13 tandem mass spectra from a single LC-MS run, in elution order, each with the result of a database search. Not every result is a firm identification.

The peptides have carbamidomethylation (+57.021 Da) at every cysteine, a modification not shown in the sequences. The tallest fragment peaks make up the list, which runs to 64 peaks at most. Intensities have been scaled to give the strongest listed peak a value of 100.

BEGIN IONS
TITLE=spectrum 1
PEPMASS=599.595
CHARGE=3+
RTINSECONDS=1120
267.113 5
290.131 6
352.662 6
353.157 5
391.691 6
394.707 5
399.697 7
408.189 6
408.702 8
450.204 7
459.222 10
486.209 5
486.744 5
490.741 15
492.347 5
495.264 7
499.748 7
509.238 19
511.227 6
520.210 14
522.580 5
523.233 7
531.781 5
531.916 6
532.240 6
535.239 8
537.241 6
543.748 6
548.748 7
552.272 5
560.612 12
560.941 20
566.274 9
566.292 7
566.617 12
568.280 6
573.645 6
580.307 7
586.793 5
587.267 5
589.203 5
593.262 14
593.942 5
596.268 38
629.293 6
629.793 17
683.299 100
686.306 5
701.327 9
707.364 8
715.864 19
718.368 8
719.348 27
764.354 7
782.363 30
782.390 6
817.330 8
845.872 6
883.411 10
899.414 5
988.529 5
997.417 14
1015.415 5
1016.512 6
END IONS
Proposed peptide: LPHS[Phospho]QSSPTVSSTCTK [very weak]; or LPHSQS[Phospho]SPTVSSTCTK [very weak]; or LPHSQSS[Phospho]PTVSSTCTK [very weak]
Peak identities (top candidate): 408.189 [y3]; 509.238 [y4]; 596.268 [y5]; 683.299 [y6]; 782.363 [y7]; 391.691 [y7++]; 883.411 [y8]; 490.741 [y9++]; 817.330 [b7]; 1015.415 [b9]; 290.131 [y5-NH3++]; 764.354 [y7-H2O]; 719.348 [b7-H3PO4]; 408.702 [b8-H3PO4++]; 997.417 [b9-H2O]; 459.222 [b9-H3PO4++]; 1016.512 [b10-H3PO4]; 548.748 [b10-H2O++]; 552.272 [b11-H3PO4++]; 686.306 [b13-H2O++]

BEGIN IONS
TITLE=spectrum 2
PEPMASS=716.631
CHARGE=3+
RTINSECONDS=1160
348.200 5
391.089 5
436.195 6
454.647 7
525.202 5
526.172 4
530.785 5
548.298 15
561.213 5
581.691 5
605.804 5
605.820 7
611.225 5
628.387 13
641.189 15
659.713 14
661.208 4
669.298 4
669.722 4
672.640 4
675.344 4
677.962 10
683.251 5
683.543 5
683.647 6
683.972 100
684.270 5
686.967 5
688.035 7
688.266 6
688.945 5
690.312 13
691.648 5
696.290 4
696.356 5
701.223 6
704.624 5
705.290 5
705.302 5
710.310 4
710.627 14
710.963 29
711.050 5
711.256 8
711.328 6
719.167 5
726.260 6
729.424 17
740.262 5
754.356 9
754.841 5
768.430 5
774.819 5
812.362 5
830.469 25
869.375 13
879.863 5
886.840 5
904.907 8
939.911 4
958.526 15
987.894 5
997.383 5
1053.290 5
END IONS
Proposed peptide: RSS[Phospho]DDCHDHQTTPSLGVR [moderate]; or RS[Phospho]SDDCHDHQTTPSLGVR [very weak]
Peak identities (top candidate): 628.387 [y6]; 729.424 [y7]; 830.469 [y8]; 958.526 [y9]; 548.298 [y10++]; 605.820 [y11++]; 754.356 [y13++]; 869.375 [y15++]; 526.172 [b4]; 641.189 [b5]; 1053.290 [b8]; 659.713 [b10++]; 987.894 [y17-NH3++]; 701.223 [b11-H2O++]; 683.972 [prec-H3PO4+++]; 710.627 [prec-H2O+++]; 710.963 [prec-NH3+++]; 391.089 [internal DDC]

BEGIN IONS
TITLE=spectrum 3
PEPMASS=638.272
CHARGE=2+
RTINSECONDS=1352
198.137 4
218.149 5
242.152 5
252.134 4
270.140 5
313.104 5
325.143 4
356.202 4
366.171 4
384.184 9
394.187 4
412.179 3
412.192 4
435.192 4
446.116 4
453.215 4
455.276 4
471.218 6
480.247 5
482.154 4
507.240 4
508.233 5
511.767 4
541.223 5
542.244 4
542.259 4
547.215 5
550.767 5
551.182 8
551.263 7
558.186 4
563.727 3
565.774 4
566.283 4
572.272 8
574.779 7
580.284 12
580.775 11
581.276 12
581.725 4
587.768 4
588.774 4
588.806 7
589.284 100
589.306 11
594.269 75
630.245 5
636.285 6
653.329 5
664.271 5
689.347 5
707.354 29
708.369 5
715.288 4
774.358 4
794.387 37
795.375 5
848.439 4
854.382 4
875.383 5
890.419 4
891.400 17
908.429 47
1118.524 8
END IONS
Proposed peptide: S[Phospho]SLNSISSSDAK [weak]; or SS[Phospho]LNSISSSDAK [weak]
Peak identities (top candidate): 218.149 [y2]; 507.240 [y5]; 594.269 [y6]; 707.354 [y7]; 794.387 [y8]; 908.429 [y9]; 689.347 [y7-H2O]; 890.419 [y9-H2O]; 891.400 [y9-NH3]; 270.140 [b3-H3PO4]; 384.184 [b4-H3PO4]; 471.218 [b5-H3PO4]; 551.182 [b5-H2O]; 664.271 [b6-H2O]; 589.284 [prec-H3PO4++]

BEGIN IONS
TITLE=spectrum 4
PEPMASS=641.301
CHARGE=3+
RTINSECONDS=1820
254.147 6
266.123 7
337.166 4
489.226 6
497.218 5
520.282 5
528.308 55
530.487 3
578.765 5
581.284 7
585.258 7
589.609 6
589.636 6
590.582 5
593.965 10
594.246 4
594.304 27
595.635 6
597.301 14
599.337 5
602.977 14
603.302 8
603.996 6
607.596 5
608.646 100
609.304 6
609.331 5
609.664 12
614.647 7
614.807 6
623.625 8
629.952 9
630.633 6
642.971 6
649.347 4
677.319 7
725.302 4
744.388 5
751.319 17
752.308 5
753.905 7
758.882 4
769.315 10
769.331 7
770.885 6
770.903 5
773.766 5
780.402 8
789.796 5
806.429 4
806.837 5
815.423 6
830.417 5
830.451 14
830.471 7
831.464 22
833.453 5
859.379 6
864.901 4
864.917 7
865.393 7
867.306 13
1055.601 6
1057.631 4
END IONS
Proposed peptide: GHAAFTS[Phospho]DPKPTIEVSGK [weak]; or GHAAFT[Phospho]SDPKPTIEVSGK [weak]
Peak identities (top candidate): 830.471 [y8]; 1055.601 [y10]; 528.308 [y10++]; 266.123 [b3]; 337.166 [b4]; 867.306 [b8]; 744.388 [y14-H3PO4++]; 815.423 [y16-H3PO4++]; 769.331 [b8-H3PO4]; 608.646 [prec-H3PO4+++]

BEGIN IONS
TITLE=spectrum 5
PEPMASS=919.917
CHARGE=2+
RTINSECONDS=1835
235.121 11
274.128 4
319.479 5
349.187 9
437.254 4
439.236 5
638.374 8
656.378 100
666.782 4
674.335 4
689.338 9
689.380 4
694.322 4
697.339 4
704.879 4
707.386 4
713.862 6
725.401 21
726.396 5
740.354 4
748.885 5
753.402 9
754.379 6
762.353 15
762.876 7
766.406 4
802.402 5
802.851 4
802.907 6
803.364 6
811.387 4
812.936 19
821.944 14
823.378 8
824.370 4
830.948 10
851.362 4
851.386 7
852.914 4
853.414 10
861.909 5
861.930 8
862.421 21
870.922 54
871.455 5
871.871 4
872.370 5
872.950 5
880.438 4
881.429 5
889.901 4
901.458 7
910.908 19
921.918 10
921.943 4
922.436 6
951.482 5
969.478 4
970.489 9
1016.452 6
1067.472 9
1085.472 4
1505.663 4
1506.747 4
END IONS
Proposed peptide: HPTGNS[Phospho]ITKS[Phospho]PPLMAK [weak]; or HPT[Phospho]GNSITKS[Phospho]PPLMAK [very weak]; or HPTGNSIT[Phospho]KS[Phospho]PPLMAK [very weak]
Peak identities (top candidate): 349.187 [y3]; 656.378 [y6]; 823.378 [y7]; 951.482 [y8]; 802.851 [y14++]; 851.386 [y15++]; 235.121 [b2]; 1016.452 [b9]; 725.401 [y7-H3PO4]; 1506.747 [y14-H3PO4]; 802.402 [y15-H3PO4++]; 689.338 [b7-H3PO4]; 1085.472 [b10-H3PO4]; 762.353 [b14-H3PO4++]; 870.922 [prec-H3PO4++]; 910.908 [prec-H2O++]; 439.236 [internal PPLM]; 802.907 [y15-H3PO4++ iso1]

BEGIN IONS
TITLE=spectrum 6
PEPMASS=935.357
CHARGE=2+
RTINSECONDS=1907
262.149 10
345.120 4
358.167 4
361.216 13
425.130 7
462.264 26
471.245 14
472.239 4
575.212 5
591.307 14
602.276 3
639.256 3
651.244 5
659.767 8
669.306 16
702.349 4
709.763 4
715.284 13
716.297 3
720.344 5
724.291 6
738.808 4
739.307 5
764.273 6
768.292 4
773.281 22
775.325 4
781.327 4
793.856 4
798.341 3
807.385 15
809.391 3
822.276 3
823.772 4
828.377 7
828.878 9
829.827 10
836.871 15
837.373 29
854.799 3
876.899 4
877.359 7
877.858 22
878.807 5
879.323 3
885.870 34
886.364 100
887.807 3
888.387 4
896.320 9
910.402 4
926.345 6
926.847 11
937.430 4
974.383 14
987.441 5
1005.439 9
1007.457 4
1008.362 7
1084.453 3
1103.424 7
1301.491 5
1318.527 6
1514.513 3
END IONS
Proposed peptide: LLEDS[Phospho]EES[Phospho]SEETVSR [strong]; or LLEDS[Phospho]EESS[Phospho]EETVSR [very weak]
Peak identities (top candidate): 262.149 [y2]; 361.216 [y3]; 462.264 [y4]; 591.307 [y5]; 720.344 [y6]; 807.385 [y7]; 974.383 [y8]; 1103.424 [y9]; 1514.513 [y12]; 822.276 [y13++]; 878.807 [y14++]; 471.245 [b4]; 896.320 [b7]; 702.349 [y6-H2O]; 1005.439 [y9-H3PO4]; 1301.491 [y11-H3PO4]; 651.244 [y11-H3PO4++]; 773.281 [y13-H3PO4++]; 829.827 [y14-H3PO4++]; 669.306 [b6-H3PO4]; 798.341 [b7-H3PO4]; 886.364 [prec-H3PO4++]; 926.345 [prec-H2O++]; 926.847 [prec-NH3++]

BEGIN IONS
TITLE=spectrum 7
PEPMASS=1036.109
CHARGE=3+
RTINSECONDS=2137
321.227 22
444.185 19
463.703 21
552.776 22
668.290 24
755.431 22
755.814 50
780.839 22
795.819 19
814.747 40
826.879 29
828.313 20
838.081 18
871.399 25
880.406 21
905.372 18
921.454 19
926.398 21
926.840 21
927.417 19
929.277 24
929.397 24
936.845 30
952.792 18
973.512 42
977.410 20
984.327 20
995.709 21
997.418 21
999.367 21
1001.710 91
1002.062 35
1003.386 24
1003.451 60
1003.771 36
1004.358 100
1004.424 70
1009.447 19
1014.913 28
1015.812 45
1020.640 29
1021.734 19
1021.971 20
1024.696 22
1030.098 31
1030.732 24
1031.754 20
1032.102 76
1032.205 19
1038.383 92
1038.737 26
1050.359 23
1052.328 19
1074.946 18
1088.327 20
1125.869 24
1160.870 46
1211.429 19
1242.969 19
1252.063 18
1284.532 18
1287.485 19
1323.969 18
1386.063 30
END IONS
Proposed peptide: KPLPTAAAQCS[Phospho]FEDPDSAVDDRDSDYR [very weak]; or KPLPT[Phospho]AAAQCSFEDPDSAVDDRDSDYR [very weak]
Peak identities (top candidate): 926.398 [y7]; 463.703 [y7++]; 755.814 [y13++]; 321.227 [b3-H2O]; 668.290 [b12-NH3++]; 1003.451 [prec-H3PO4+++]; 1030.098 [prec-H2O+++]

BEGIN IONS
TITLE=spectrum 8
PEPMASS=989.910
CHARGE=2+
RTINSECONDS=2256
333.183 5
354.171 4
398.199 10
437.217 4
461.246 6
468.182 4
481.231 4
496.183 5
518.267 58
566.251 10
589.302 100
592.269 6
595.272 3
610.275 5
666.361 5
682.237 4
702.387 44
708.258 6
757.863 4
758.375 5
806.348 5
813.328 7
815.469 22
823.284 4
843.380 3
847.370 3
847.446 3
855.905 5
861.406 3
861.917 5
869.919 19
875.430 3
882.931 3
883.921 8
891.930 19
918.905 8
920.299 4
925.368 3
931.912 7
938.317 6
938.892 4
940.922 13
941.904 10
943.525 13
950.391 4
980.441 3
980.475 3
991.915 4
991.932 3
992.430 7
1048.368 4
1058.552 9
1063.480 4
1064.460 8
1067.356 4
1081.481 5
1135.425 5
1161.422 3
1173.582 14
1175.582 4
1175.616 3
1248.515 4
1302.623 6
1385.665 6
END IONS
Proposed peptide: TS[Phospho]VQT[Phospho]EDDQLIAGQSAR [moderate]; or T[Phospho]SVQT[Phospho]EDDQLIAGQSAR [very weak]
Peak identities (top candidate): 333.183 [y3]; 461.246 [y4]; 518.267 [y5]; 589.302 [y6]; 702.387 [y7]; 815.469 [y8]; 943.525 [y9]; 1058.552 [y10]; 1173.582 [y11]; 1302.623 [y12]; 806.348 [y14++]; 496.183 [b4]; 1385.665 [y13-H3PO4]; 847.370 [y15-NH3++]; 398.199 [b4-H3PO4]; 708.258 [b6-H3PO4]; 823.284 [b7-H3PO4]; 938.317 [b8-H3PO4]; 468.182 [a4]; 940.922 [prec-H3PO4++]

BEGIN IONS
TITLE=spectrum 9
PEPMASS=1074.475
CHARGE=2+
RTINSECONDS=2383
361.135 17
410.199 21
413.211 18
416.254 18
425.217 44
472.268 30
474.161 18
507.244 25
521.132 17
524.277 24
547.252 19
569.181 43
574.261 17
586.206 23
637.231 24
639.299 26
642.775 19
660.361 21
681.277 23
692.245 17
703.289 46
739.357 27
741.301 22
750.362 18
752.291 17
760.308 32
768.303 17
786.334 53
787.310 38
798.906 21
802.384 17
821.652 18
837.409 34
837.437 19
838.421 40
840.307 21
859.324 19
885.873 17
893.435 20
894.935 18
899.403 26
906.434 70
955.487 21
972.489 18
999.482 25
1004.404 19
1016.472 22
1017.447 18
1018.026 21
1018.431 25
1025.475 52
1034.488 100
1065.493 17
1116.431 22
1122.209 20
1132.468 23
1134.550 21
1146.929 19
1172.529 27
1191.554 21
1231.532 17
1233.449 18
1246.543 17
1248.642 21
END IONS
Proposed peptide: LSSGEDNTLVQS[Phospho]PTDVYSR [strong]
Peak identities: 425.217 [y3]; 524.277 [y4]; 639.299 [y5]; 837.409 [y7]; 1004.404 [y8]; 1132.468 [y9]; 1231.532 [y10]; 703.289 [b7]; 1016.472 [b10]; 906.434 [y8-H3PO4]; 1034.488 [y9-H3PO4]; 786.334 [b8-H2O]; 787.310 [b8-NH3]; 899.403 [b9-H2O]; 1025.475 [prec-H3PO4++]; 361.135 [internal SSGE]

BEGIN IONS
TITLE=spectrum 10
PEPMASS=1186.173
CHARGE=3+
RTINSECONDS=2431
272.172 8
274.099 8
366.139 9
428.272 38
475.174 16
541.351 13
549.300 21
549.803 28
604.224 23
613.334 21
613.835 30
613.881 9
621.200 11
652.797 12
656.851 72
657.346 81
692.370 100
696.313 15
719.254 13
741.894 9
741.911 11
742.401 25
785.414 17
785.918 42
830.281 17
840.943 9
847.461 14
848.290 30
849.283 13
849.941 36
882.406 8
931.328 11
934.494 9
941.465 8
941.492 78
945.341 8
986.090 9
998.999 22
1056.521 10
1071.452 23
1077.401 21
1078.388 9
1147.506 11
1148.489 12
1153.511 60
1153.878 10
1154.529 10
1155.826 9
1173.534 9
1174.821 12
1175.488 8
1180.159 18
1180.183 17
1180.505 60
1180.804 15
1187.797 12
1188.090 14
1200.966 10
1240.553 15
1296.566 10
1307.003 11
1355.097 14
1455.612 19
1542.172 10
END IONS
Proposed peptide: DSSGQEDETQS[Phospho]SNDDPSQSVASQDAQEIIRPR [weak]; or DSSGQEDETQSS[Phospho]NDDPSQSVASQDAQEIIRPR [weak]
Peak identities (top candidate): 272.172 [y2]; 428.272 [y3]; 541.351 [y4]; 549.300 [y9++]; 613.334 [y10++]; 656.851 [y11++]; 692.370 [y12++]; 741.911 [y13++]; 785.414 [y14++]; 941.492 [y17++]; 998.999 [y18++]; 1056.521 [y19++]; 1240.553 [y22++]; 1355.097 [y24++]; 475.174 [b5]; 604.224 [b6]; 719.254 [b7]; 848.290 [b8]; 1077.401 [b10]; 840.943 [y15-NH3++]; 830.281 [b8-H2O]; 931.328 [b9-H2O]; 1153.511 [prec-H3PO4+++]; 1180.159 [prec-H2O+++]; 1180.505 [prec-NH3+++]; 549.803 [y9++ iso1]; 613.835 [y10++ iso1]

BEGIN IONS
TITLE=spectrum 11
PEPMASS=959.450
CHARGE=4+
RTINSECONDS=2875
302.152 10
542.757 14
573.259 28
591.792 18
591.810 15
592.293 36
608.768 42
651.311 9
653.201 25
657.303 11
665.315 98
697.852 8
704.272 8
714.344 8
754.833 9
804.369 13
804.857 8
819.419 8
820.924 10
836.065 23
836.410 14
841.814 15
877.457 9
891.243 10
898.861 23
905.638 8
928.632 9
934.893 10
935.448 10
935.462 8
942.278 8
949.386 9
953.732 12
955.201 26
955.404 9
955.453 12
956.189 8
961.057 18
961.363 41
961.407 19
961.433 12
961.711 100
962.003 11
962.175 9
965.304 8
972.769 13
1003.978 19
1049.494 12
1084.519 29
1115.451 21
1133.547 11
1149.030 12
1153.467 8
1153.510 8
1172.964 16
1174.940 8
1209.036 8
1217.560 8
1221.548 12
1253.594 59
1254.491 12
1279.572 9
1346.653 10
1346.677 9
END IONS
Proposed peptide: KHNLFEDNM[Oxidation]ALPSESVSSLTDLKPPTGSNQAS[Phospho]PAR [weak]
Peak identities: 1003.978 [y19++]; 1253.594 [y24++]; 836.065 [y24+++]; 573.259 [b9++]; 608.768 [b10++]; 665.315 [b11++]; 949.386 [y9-H2O]; 1049.494 [b19-H2O++]; 955.201 [prec-NH3++++]; 955.453 [prec-NH3++++ iso1]

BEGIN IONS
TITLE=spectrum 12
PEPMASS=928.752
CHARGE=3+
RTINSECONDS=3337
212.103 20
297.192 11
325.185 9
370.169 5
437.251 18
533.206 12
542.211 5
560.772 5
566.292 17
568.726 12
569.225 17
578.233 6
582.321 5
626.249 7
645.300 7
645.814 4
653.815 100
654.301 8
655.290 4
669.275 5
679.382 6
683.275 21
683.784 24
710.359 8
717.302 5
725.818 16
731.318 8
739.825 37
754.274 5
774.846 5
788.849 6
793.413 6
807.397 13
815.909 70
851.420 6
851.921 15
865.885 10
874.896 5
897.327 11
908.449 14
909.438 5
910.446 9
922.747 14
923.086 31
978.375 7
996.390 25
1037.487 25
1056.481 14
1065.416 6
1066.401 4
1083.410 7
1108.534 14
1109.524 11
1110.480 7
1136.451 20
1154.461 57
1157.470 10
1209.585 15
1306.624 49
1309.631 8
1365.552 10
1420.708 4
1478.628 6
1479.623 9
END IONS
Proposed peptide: Y[Phospho]PSPPMGSVSAPNLPTAEDNLEYVR [very strong]
Peak identities: 437.251 [y3]; 566.292 [y4]; 679.382 [y5]; 793.413 [y6]; 908.449 [y7]; 1037.487 [y8]; 1108.534 [y9]; 1209.585 [y10]; 1306.624 [y11]; 653.815 [y11++]; 710.359 [y12++]; 815.909 [y14++]; 851.420 [y15++]; 897.327 [b8]; 996.390 [b9]; 1083.410 [b10]; 1154.461 [b11]; 1365.552 [b13]; 1478.628 [b14]; 645.300 [y11-NH3++]; 807.397 [y14-NH3++]; 978.375 [b9-H2O]; 1065.416 [b10-H2O]; 1136.451 [b11-H2O]; 922.747 [prec-H2O+++]; 923.086 [prec-NH3+++]; 212.103 [internal PN]; 325.185 [internal PNL]; 1479.623 [b14 iso1]

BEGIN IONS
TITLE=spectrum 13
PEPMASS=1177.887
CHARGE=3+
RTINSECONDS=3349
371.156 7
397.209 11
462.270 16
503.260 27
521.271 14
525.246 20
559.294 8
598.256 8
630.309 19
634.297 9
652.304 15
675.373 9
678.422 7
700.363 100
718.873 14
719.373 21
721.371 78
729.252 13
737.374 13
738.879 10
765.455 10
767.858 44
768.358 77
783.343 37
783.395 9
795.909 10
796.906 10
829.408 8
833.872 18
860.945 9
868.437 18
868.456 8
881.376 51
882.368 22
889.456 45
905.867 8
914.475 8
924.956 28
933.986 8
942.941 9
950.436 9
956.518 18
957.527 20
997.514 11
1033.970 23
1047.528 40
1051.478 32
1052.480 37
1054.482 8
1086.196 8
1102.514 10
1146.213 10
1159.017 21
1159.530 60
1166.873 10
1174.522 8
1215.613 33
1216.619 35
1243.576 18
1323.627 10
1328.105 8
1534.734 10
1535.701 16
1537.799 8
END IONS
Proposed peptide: GAMPPAPVPAGTPAPPGPATMMPDGTLGLT[Phospho]PPTTER [strong]
Peak identities: 700.363 [y6]; 881.376 [y7]; 1051.478 [y9]; 1534.734 [y14]; 767.858 [y14++]; 1159.017 [y22++]; 525.246 [b6]; 721.371 [b8]; 889.456 [b10]; 1047.528 [b12]; 1215.613 [b14]; 783.395 [y7-H3PO4]; 718.873 [y14-H3PO4++]; 371.156 [internal PDGT]; 397.209 [internal PPTT]; 462.270 [internal PPAPV]; 521.271 [internal PPGPAT]; 719.373 [y14-H3PO4++ iso1]; 768.358 [y14++ iso1]; 1052.480 [y9 iso1]; 1216.619 [b14 iso1]

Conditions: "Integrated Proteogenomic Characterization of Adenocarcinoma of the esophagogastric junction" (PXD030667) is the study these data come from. Source organism: Homo sapiens. Proteogenomic study of adenocarcinoma of the esophagogastric junction (AEG), profiling the proteome and phosphoproteome of tumor tissues and paired normal adjacent tissues from 103 untreated patients. Tumor versus normal differences and proteomic subtypes of tumors were examined. The enzyme used for digestion was trypsin. The mass spectrometer used for acquisition was autoflex.